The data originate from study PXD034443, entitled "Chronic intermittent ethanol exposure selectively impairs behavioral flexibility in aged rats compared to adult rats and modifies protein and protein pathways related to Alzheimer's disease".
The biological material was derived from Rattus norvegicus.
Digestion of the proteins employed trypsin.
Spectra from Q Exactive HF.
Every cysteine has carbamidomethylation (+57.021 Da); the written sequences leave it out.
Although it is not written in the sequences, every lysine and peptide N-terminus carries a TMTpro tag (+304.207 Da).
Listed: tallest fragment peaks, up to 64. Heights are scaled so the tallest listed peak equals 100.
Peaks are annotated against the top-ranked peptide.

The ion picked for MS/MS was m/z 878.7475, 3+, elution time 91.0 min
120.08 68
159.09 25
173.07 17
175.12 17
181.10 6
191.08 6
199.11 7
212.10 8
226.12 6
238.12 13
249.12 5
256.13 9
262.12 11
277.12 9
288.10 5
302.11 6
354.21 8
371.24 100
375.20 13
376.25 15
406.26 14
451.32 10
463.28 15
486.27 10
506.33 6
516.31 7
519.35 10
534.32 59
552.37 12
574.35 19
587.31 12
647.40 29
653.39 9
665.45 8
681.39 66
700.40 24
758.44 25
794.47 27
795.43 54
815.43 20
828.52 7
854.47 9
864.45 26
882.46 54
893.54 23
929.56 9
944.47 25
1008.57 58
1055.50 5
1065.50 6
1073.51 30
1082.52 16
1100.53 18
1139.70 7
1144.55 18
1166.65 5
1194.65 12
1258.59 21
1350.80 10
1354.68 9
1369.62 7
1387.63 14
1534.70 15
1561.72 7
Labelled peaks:
- y1, 175.12
- y3, 371.24
- y4, 486.27
- y5, 587.31
- y6, 700.40
- y7, 815.43
- y8, 944.47
- y9, 1073.51
- y10, 1144.55
- y11, 1258.59
- y12, 1387.63
- y13, 1534.70
- b1, 376.25
- b2, 463.28
- b3, 534.32
- b4, 681.39
- b5, 795.43
- b6, 882.46
- b7, 1100.53
- b11, 1561.72
- y3-17, 354.21
- y9-18, 1055.50
- y12-18, 1369.62
- b3-18, 516.31
- b6-18, 864.45
- b7-18, 1082.52
- a3, 506.33
- a4, 653.39
- a6, 854.47
- internal-FE-28, 249.12
- internal-FN, 262.12
- internal-FE, 277.12
- imm. F, 120.08
- imm. W, 159.09
Sequence: ASAFNSW(diox)FENAEEDLTDPVR
Match confidence: fairly high, 90%
Alternative assignments: none found
Modified residues: dioxidation on W7 | Formula: C109[13C]7H169N27[15N]2O41 | Error: +0.0 ppm | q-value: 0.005 | Stretches of unproven order: P18-V19